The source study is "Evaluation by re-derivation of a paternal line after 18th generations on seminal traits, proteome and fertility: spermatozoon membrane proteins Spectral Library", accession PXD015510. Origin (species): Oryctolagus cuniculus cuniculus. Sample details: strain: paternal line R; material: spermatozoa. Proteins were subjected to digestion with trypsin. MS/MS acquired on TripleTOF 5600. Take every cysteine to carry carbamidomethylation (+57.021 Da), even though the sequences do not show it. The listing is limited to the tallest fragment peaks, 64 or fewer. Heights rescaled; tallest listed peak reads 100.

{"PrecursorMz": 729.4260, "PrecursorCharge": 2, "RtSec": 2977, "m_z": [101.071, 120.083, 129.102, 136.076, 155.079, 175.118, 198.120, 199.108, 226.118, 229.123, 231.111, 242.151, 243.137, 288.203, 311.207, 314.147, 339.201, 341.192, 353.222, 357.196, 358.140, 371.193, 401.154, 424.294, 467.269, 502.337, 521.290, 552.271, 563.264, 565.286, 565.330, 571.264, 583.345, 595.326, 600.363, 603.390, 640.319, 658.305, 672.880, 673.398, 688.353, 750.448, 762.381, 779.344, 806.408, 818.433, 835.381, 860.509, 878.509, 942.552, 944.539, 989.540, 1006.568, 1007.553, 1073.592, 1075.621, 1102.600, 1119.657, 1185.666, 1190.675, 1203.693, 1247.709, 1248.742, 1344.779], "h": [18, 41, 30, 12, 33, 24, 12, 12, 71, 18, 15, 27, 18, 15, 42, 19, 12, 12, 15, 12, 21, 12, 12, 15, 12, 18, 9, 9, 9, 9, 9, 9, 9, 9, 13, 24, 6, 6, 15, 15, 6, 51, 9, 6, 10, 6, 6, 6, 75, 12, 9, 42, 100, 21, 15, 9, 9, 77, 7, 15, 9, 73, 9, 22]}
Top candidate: LPGALQQFTTLIR (very high)
Chemical formula: C67H112N18O18
Precursor mass error: -1.9 ppm
Bond coverage: 11 of 12
Protein's organism: Oryctolagus cuniculus
Precursor neutral mass: 1456.837 Da
Stretches of unproven order: T10-L11
Annotation: y1 = 175.118, y2 = 288.203, y4 = 502.337, y5 = 603.390, y6 = 750.448, y7 = 878.509, y8 = 1006.568, y9 = 1119.657, y10 = 1190.675, y11 = 1247.709, y12 = 1344.779, y12++ = 672.880, b4 = 339.201, y7-H2O = 860.509, y8-NH3 = 989.540, a4 = 311.207, internal PG = 155.079, internal PGA = 226.118, internal LQ = 242.151, imm. Q = 101.071, imm. F = 120.083